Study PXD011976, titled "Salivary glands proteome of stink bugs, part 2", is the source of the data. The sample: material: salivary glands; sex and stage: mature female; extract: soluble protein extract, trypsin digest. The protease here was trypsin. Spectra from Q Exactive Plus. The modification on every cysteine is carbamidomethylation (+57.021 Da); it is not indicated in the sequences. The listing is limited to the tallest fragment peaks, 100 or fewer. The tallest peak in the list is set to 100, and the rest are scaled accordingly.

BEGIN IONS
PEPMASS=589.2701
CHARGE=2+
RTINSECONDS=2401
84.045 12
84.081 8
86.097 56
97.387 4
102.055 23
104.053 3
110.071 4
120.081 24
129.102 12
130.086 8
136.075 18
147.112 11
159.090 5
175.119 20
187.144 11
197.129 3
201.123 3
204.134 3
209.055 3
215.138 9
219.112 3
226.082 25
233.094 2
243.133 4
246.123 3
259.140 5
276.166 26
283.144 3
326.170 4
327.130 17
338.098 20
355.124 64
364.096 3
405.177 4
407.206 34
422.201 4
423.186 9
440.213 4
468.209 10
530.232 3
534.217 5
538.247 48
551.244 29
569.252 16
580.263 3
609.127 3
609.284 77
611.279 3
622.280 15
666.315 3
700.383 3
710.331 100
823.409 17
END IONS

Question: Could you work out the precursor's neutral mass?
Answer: The calculation (m/z − 1.00728) × 2 returns 1176.526 Da.

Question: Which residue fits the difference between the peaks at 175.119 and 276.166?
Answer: Spacing 101.047 -> threonine (T), residue mass 101.048.

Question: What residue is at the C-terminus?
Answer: R, that is, arginine.

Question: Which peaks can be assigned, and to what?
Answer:
84.05 a1
86.10 imm. L/I
102.06 imm. E
104.05 imm. M
175.12 y1
187.14 int LT-CO
197.13 int LT-H2O
209.06 b2-NH3
215.14 int LT
226.08 b2
233.09 int MT
243.13 int EL
259.14 y2-NH3
276.17 y2
327.13 a3
338.10 b3-NH3
355.12 b3
407.21 y3
440.21 a4
468.21 b4
538.25 y4
551.24 b5-H2O
569.25 b5
580.26 parent-H2O++
609.28 y5
622.28 b6-H2O
710.33 y6
823.41 y7

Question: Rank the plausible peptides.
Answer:
#1 [Gln->pyro-Glu]-QNELTAMMTR, probability 99%

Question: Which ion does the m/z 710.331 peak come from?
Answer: The annotation at m/z 710.331 is y6, which stands for the last 6 residues (TAMMTR), charge 1+.

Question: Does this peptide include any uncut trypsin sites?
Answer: None were missed.

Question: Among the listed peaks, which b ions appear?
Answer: b2, b3, b4 and b5.

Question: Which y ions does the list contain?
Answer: y1, y2, y3, y4, y5, y6 and y7.